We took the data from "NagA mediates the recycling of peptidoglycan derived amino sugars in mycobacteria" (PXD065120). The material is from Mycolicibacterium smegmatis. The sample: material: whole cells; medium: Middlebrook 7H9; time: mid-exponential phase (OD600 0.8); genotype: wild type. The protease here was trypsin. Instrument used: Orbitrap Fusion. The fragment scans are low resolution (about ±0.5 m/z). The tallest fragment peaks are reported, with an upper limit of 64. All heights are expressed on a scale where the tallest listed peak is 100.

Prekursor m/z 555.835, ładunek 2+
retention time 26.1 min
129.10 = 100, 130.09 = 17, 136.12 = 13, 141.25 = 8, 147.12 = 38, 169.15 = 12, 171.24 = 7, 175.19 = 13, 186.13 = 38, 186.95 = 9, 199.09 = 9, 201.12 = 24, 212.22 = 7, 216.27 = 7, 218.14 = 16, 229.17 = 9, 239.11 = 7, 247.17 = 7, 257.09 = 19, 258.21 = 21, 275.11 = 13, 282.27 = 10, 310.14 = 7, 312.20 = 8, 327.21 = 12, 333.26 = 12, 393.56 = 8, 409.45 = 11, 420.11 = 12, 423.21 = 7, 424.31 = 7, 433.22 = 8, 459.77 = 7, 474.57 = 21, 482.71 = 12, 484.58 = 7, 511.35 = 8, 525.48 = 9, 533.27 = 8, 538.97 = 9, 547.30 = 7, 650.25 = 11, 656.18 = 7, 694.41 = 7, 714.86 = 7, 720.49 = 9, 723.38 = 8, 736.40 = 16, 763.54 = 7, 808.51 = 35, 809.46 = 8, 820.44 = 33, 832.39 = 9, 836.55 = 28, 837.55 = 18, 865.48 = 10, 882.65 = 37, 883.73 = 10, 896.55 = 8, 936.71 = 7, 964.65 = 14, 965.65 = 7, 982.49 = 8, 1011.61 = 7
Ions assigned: 129.10 (y1-H2O+), 147.12 (y1+), 882.65 (y8+), 808.51 (y7-NH3+ or a8+), 836.55 (b8+), 201.12 (a2+), 258.21 (a3+ or y2-NH3+), 257.09 (y2-H2O+), 837.55 (b8+ isotope), 964.65 (b9+), 275.11 (y2+), 865.48 (y8-NH3+), 883.73 (y8+ isotope), 229.17 (b2+), 723.38 (b7+), 1011.61 (y9+), 965.65 (b9+ isotope), 694.41 (y6-H2O+), 936.71 (a9+)
Likeliest peptide: VEGLRPAIQK
Reliability: high
PTMs: none | Elemental formula: C49H87N15O14 | Bond coverage: 5 of 9 | Taxon: Mycolicibacterium smegmatis | Neutral mass: 1109.655 Da | Stretches of unproven order: G3-A7